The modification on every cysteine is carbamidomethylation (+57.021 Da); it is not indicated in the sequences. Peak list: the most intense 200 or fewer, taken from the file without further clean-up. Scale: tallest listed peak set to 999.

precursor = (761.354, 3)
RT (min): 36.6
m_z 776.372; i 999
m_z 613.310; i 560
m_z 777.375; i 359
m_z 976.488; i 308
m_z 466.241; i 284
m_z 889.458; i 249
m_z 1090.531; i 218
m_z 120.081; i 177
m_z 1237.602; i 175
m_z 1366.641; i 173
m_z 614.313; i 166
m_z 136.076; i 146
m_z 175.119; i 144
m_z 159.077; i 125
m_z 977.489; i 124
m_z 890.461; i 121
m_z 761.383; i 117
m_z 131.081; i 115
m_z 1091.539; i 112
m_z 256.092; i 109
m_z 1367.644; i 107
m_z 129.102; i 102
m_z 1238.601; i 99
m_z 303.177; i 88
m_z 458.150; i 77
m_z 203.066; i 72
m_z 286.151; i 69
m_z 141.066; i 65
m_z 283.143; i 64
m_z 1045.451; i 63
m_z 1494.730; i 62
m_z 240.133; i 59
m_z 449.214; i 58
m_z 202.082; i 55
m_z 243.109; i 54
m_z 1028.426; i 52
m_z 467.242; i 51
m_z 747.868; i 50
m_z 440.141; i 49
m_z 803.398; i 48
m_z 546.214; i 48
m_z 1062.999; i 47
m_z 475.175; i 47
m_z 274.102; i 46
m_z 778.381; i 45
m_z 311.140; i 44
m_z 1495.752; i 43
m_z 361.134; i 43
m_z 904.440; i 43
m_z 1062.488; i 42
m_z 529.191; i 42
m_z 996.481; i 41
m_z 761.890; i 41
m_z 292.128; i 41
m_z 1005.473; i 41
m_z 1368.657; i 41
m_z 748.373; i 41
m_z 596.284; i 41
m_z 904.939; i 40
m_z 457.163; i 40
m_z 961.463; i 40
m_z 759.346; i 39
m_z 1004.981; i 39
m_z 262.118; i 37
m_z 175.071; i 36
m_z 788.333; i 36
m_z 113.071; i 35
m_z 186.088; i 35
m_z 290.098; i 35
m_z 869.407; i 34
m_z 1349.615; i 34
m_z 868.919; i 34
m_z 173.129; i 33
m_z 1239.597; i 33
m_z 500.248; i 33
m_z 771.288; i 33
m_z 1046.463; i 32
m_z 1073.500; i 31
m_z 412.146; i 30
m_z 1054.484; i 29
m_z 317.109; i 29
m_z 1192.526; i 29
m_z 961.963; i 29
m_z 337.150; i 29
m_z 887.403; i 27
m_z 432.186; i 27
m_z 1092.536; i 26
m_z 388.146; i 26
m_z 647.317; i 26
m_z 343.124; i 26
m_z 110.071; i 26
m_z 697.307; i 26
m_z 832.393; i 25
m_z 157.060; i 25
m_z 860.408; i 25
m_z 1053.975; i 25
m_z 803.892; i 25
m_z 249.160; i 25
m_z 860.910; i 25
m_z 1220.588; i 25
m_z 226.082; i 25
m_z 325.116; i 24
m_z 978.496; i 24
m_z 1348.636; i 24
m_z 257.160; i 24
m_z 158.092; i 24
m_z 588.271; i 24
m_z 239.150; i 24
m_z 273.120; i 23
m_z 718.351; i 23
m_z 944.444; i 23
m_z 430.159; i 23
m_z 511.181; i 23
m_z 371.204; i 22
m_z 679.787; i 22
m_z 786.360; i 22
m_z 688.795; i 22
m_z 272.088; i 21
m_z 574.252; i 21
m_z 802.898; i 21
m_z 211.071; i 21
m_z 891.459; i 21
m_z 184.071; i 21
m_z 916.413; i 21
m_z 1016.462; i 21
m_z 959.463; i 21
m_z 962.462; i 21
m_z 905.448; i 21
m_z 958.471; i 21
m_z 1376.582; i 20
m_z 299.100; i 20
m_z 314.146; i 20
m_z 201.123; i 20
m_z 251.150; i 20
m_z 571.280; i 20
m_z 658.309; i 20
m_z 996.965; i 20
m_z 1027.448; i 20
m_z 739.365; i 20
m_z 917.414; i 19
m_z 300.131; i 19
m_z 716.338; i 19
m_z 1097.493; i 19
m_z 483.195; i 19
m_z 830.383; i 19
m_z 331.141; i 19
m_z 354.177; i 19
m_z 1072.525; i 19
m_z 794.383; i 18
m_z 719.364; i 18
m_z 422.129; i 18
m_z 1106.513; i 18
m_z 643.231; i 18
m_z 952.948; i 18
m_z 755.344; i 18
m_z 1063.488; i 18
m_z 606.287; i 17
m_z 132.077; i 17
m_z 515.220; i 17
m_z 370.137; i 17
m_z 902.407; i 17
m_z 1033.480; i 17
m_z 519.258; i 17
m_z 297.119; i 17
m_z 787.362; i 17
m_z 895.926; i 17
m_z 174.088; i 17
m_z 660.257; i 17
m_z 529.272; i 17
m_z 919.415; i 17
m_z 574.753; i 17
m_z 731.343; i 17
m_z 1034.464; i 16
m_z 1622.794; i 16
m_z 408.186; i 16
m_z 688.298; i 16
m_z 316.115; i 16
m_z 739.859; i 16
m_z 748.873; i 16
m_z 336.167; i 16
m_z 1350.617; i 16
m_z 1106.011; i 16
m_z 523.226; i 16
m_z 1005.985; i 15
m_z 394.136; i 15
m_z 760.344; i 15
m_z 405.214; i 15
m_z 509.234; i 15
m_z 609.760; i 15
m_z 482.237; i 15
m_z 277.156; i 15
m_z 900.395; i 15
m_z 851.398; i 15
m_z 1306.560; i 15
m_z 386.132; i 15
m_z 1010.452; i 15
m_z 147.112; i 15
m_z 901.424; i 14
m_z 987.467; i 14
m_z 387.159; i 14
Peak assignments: 175.119 [y1]; 303.177 [y2]; 466.241 [y3]; 613.310 [y4]; 776.372 [y5]; 889.458 [y6]; 976.488 [y7]; 1090.531 [y8]; 1237.602 [y9]; 1366.641 [y10]; 1494.730 [y11]; 747.868 [y11²⁺]; 1622.794 [y12]; 868.919 [y13²⁺]; 904.440 [y14²⁺]; 961.463 [y15²⁺]; 1004.981 [y16²⁺]; 1062.488 [y17²⁺]; 1106.011 [y18²⁺]; 159.077 [b2]; 274.102 [b3]; 361.134 [b4]; 475.175 [b5]; 546.214 [b6]; 660.257 [b7]; 916.413 [b9]; 1045.451 [b10]; 523.226 [b10²⁺]; 1192.526 [b11]; 1306.560 [b12]; 697.307 [b13²⁺]; 158.092 [y1-NH3]; 286.151 [y2-NH3]; 449.214 [y3-NH3]; 596.284 [y4-NH3]; 759.346 [y5-NH3]; 958.471 [y7-H2O]; 959.463 [y7-NH3]; 1072.525 [y8-H2O]; 1073.500 [y8-NH3]; 1220.588 [y9-NH3]; 1348.636 [y10-H2O]; 1349.615 [y10-NH3]; 739.365 [y11-NH3²⁺]; 802.898 [y12-H2O²⁺]; 803.398 [y12-NH3²⁺]; 860.408 [y13-NH3²⁺]; 895.926 [y14-NH3²⁺]; 952.948 [y15-NH3²⁺]; 1053.975 [y17-NH3²⁺]; 1097.493 [y18-NH3²⁺]; 141.066 [b2-H2O]; 256.092 [b3-H2O]; 343.124 [b4-H2O]; 457.163 [b5-H2O]; 458.150 [b5-NH3]; 529.191 [b6-NH3]; 643.231 [b7-NH3]; 771.288 [b8-NH3]; 1027.448 [b10-H2O]; 1028.426 [b10-NH3]; 1376.582 [b13-NH3]; 688.298 [b13-H2O²⁺]; 688.795 [b13-NH3²⁺]; 900.395 [b16-NH3²⁺]; 131.081 [a2]; 755.344 [precursor-H2O³⁺]; 173.129 [internal-SL-CO]; 174.088 [internal-SN-CO]; 175.071 [internal-SD-CO]; 184.071 [internal-SN-H2O]; 186.088 [internal-NA]; 201.123 [internal-SL]; 202.082 [internal-SN]; 203.066 [internal-SD]; 243.109 [internal-NQ]; 249.160 [internal-LY-CO]; 257.160 [internal-QK]; 262.118 [internal-FN]; 272.088 [internal-SDS-H2O]; 273.120 [internal-SNA]; 277.156 [internal-LY]; 283.143 [internal-YF-CO]; 290.098 [internal-SDS]; 292.128 [internal-YQ]; 299.100 [internal-DSN-H2O]; 300.131 [internal-NAN]; 311.140 [internal-YF]; 314.146 [internal-ANQ]; 317.109 [internal-DSN]; 371.204 [internal-NQK]; 387.159 [internal-SNAN]; 388.146 [internal-DSNA]; 405.214 [internal-KEF]; 500.248 [internal-NQKE]; 519.258 [internal-KEFN]; 120.081 [imm F]; 136.076 [imm Y]; 467.242 [y3 iso1]; 614.313 [y4 iso1]; 748.373 [y11²⁺ iso1]; 748.873 [y11²⁺ iso2]; 760.344 [y5-NH3 iso1]; 777.375 [y5 iso1]; 778.381 [y5 iso2]; 860.910 [y13-NH3²⁺ iso1]; 890.461 [y6 iso1]; 891.459 [y6 iso2]; 904.939 [y14²⁺ iso1]; 905.448 [y14²⁺ iso2]; 917.414 [b9 iso1]; 961.963 [y15²⁺ iso1]; 962.462 [y15²⁺ iso2]; 977.489 [y7 iso1]; 978.496 [y7 iso2]; 1046.463 [b10 iso1]; 1054.484 [y17-NH3²⁺ iso1]; 1062.999 [y17²⁺ iso1]; 1091.539 [y8 iso1]; 1092.536 [y8 iso2]; 1106.513 [y18²⁺ iso1]; 1238.601 [y9 iso1]; 1239.597 [y9 iso2]; 1350.617 [y10-NH3 iso1]; 1367.644 [y10 iso1]; 1368.657 [y10 iso2]
Likeliest peptide: ASDSNANQKEFNSLYFYQR, 0.99
Molecular formula: C100H144N28O34; Explained intensity: 82%; Measured neutral mass: 2281.040 Da

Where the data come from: Precursor fragmentation: HCD. Origin: chemical peptide synthesis.